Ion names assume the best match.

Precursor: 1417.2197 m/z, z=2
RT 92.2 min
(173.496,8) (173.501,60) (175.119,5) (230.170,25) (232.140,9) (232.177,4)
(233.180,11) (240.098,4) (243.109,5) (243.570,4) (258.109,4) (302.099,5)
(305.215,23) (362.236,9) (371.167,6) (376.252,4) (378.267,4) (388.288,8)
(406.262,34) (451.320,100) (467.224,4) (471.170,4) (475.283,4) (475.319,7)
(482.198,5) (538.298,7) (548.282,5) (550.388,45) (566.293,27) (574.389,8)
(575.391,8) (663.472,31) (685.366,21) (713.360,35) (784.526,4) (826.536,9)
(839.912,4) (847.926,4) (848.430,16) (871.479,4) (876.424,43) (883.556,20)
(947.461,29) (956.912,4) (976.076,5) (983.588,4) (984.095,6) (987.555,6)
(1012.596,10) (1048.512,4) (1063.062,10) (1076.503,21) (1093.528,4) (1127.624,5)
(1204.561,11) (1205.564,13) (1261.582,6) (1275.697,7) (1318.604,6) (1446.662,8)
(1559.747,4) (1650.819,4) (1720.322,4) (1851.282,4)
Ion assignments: 451.32: y1 +K[+304.2071], 550.39: y2 +V, 663.47: y3 +L, 826.54: y4 +Y, 883.56: y5 +G, 1012.60: y6 +E, 1127.62: y7 +D, 406.26: b1 +[+304.2071]-T, 566.29: b2 +C[+57.0215], 713.36: b3 +F, 876.42: b4 +Y, 947.46: b5 +A, 1076.50: b6 +E, 1204.56: b7 +Q, 1261.58: b8 +G, 1318.60: b9 +G, 1446.66: b10 +Q, 1559.75: b11 +I, 548.28: b2-18, 378.27: a1, 538.30: a2, 685.37: a3, 848.43: a4, 1048.51: a6, 240.10: internal-EQ-18, 243.11: internal-QGG, 258.11: internal-EQ, 302.10: internal-DEG, 371.17: internal-QGGQ, 471.17: internal-C[+57.0215]FY, 305.22: tag ion, 1205.56: b7 M+1
Shortlist:
* [+304.2071]-TC[+57.0215]FYAEQGGQIFDEGYLVK[+304.2071] (prob. 99%)
Mods: a TMTpro tag on the N-terminus, carbamidomethylation on C2 and a TMTpro tag on K19 | Theoretical neutral mass: 2832.4290 Da | Precursor error: -1.5 ppm | Cleavages seen: 18 of 18 | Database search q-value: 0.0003 | From protein: Alanine--tRNA ligase, cytoplasmic (Aars1, P50475) | Location: 532-550 | Species: Rattus norvegicus | Measured neutral mass: 2832.425 Da | Stretches of unproven order: none

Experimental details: Taxonomy: Rattus norvegicus. Sample details: material: whole brain. The protease used was trypsin. The peptide ions were fragmented by HCD; the mass spectrometer was Orbitrap Fusion.